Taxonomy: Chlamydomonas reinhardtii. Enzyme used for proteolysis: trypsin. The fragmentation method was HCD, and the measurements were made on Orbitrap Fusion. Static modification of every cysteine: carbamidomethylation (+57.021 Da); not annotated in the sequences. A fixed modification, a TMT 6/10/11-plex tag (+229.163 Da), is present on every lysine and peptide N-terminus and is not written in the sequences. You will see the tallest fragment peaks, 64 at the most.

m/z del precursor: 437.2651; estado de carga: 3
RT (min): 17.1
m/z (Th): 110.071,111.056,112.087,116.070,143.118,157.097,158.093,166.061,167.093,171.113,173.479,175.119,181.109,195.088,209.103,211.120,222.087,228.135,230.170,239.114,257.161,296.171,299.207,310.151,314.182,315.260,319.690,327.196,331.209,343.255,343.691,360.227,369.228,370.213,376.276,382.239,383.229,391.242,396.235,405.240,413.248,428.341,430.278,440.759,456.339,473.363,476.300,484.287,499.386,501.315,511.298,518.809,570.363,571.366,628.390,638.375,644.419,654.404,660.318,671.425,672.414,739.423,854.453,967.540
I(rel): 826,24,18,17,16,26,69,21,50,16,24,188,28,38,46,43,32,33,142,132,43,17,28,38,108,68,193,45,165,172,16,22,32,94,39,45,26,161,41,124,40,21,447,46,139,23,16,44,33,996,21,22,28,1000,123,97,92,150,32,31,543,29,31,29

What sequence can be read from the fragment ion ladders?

Charge 3+ and m/z 437.2651 put the neutral mass of the precursor at 1308.773 Da.

Start at 19.018 (water plus a proton) and follow the y series from the C-terminus:
y1 175.119: +156.101 = R
y? 331.209: +156.090 = a mass that would fit R, or G + V
y? 430.278: +99.069 = V
y? 501.315: +71.037 = A
y? 638.375: +137.060 = H
y? 739.423: +101.048 = T
y? 854.453: +115.030 = D
y? 967.540: +113.087 = L/I
Final y -> MH+: 342.24 = L/I with the terminal +229.16

The b series goes from the N-terminus, and its starting value is a proton (1.007):
b1 343.255: +342.248 = L/I with the terminal +229.16
b2 456.339: +113.084 = L/I
b3 571.366: +115.027 = D
b4 672.414: +101.048 = T

That gives LLDTHAV(156.090 Da)R; these steps do not settle the rest. Leu and Ile weigh the same, so both are written L.

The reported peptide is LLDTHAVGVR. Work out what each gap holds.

Gap 156.090 -> GV (156.090)
The whole peptide comes to 1308.772 Da, against 1308.773 measured.

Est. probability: 99%
Ion assignments:
110.07: Imm-H
112.09: Imm-R-NH3
143.12: internal-AV-CO
157.10: internal-VG
158.09: y1-NH3+
171.11: internal-AV
175.12: y1+
181.11: internal-HA-CO
209.10: internal-HA
211.12: internal-TH-CO
228.14: internal-AVG
230.17: whole tag
239.11: internal-TH
257.16: y2-NH3+
310.15: internal-THA
314.18: y3-NH3+
315.26: a1+
319.69: y6++
331.21: y3+
343.26: b1+
370.21: y7++
396.24: b5-H2O++
405.24: b5++
413.25: y4-NH3+
428.34: a2+
430.28: y4+
440.76: b6++
456.34: b2+
484.29: y5-NH3+
501.32: y5+
518.81: b8++
571.37: b3+
638.38: y6+
644.42: a4+
654.40: b4-H2O+
672.41: b4+
739.42: y7+
854.45: y8+
967.54: y9+